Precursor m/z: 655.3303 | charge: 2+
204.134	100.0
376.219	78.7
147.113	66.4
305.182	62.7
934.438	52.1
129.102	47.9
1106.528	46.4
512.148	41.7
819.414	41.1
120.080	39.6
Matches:
- RDWYVVDATGK - high
Mods: none
Chemical formula: C59H88N16O18
Theoretical neutral mass: 1308.6463 Da
Precursor mass error: -0.2 ppm
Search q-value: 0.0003
Protein: Large ribosomal subunit protein uL13 (rplM, P0AA12)
Residues: 13-23
Species: Escherichia coli
Order taken from the database: R1-V6
Labelled peaks:
y2: 204.134
y4: 376.219
y1: 147.113
y3: 305.182
b7: 934.438
y1-18: 129.102
b9: 1106.528
b6: 819.414

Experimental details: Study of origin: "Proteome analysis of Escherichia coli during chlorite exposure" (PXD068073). The sample analysed here came from Escherichia coli. Enzyme used for proteolysis: trypsin. Instrument: Orbitrap Astral.